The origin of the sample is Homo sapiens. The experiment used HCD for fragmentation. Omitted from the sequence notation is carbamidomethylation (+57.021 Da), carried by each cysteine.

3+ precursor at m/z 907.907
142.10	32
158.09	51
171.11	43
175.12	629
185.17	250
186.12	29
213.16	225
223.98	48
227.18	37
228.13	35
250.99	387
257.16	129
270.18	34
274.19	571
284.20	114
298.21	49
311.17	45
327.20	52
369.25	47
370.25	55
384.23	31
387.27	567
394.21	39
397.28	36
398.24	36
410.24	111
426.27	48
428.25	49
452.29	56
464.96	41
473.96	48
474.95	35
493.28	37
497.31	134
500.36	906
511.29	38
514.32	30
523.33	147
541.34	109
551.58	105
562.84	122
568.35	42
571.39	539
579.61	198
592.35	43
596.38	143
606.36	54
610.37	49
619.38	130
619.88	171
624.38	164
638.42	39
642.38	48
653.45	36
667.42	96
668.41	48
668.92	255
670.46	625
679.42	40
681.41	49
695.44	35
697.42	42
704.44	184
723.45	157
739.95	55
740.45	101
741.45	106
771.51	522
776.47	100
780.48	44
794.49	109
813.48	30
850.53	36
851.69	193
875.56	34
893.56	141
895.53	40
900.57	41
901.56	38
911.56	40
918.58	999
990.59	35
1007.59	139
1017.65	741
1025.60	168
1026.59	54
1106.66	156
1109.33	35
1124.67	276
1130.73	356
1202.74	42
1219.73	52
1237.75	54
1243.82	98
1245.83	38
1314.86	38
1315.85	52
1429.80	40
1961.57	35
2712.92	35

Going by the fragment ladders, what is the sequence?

The precursor m/z of 907.907 at charge 3+ translates to a neutral mass of 2720.699 Da.

y ladder (C-terminus first), start = water + proton (19.018):
y1 175.12: +156.10 = R
y2 274.19: +99.07 = V
y3 387.27: +113.08 = L/I
y4 500.36: +113.09 = L/I
y5 571.39: +71.03 = A
y6 670.46: +99.07 = V
y7 771.51: +101.05 = T
y8 918.58: +147.07 = F
y9 1017.65: +99.07 = V
y10 1130.73: +113.08 = L/I
y11 1243.82: +113.09 = L/I
y12 1314.86: +71.04 = A
Taking the last y ion from MH+ leaves 1406.85 = a gap that this step does not resolve

b ladder from the N-terminus, baseline proton = 1.007:
b2 213.16: +212.15 = perhaps L/I + V (order unknown)
b3 270.18: +57.02 = G
b4 327.20: +57.02 = G
b5 428.25: +101.05 = T
b6 541.34: +113.09 = L/I
b7 642.38: +101.04 = T
b8 741.45: +99.07 = V
b10 911.56: +170.11 = perhaps A + V, or G + L/I (order unknown)
b? 1025.60: +114.04 = tentatively N, or G + G
b? 1124.67: +99.07 = V
b? 1237.75: +113.08 = L/I

The complement of y 1314.86 lies 170.10 from b 1237.75: perhaps A + V, or G + L/I (order unknown)

Sequence with mass gaps: [212.15]GGTLTV[170.11][114.04]VL[170.10]ALLVFTVALLVR. L = Leu or Ile.

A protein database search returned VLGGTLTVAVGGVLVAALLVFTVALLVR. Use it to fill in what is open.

VL weighs 212.152, for the gap of 212.15.
AV weighs 170.106, for the gap of 170.11.
GG weighs 114.043, for the gap of 114.04.
VA weighs 170.106, for the gap of 170.10.
The whole peptide comes to 2720.693 Da, against 2720.699 measured.

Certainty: near certain
Assigned peaks:
- 158.09: y1-NH3
- 171.11: int(LG)
- 175.12: y1
- 185.17: a2
- 213.16: b2
- 227.18: int(LL)
- 228.13: int(LGG)
- 257.16: y2-NH3
- 270.18: b3
- 274.19: y2
- 284.20: int(LVA)
- 298.21: int(ALL)
- 327.20: b4
- 369.25: int(GVLV)
- 370.25: y3-NH3
- 387.27: y3
- 397.28: int(ALLV)
- 410.24: b5-H2O
- 428.25: b5
- 500.36: y4
- 523.33: b6-H2O
- 541.34: b6
- 571.39: y5
- 624.38: b7-H2O
- 642.38: b7
- 670.46: y6
- 741.45: b8
- 771.51: y7
- 900.57: y8-H2O
- 901.56: y8-NH3
- 911.56: b10
- 918.58: y8
- 1007.59: b12-H2O
- 1017.65: y9
- 1025.60: b12
- 1106.66: b13-H2O
- 1124.67: b13
- 1130.73: y10
- 1219.73: b14-H2O
- 1237.75: b14
- 1243.82: y11
- 1314.86: y12
- 1315.85: y12 13C